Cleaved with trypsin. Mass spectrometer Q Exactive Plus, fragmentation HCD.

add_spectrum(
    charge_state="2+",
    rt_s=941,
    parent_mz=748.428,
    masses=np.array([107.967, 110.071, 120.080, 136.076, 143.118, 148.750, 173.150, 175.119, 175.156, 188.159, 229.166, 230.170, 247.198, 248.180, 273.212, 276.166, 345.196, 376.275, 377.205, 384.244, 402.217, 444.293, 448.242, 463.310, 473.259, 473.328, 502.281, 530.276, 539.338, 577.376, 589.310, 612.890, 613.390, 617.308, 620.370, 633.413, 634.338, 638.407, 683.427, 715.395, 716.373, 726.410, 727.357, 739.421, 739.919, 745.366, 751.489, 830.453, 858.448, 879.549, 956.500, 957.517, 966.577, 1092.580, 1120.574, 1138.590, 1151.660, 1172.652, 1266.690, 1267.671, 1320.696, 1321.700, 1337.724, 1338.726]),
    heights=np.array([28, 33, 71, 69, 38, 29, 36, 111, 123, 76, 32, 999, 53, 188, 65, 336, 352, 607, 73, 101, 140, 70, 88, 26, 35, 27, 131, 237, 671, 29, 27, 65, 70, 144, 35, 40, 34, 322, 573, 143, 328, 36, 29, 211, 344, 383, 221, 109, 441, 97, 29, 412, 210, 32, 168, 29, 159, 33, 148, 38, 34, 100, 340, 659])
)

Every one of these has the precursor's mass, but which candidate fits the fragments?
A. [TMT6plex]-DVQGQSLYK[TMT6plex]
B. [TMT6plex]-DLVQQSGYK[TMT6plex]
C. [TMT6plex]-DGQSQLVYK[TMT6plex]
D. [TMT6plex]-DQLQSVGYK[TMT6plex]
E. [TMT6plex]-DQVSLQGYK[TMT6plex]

Option: C; peptide: [TMT6plex]-DGQSQLVYK[TMT6plex]. Matched ions (b and y): 6 for A, 6 for B, 15 for C, 7 for D and 7 for E.

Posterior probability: 99%
Fragment ions: imm(Y) 136.076, whole tag 230.170, b1 345.196, y1 376.275, b2 402.217, a3 502.281, b3 530.276, y2 539.338, a4 589.310, b4 617.308, y3 638.407, b5-H2O 727.357, parent-H2O^2 739.421, parent-NH3^2 739.919, b5 745.366, y4 751.489, a6 830.453, b6 858.448, y5 879.549, b7 957.517, y6 966.577, a8 1092.580, b8 1120.574, y8 1151.660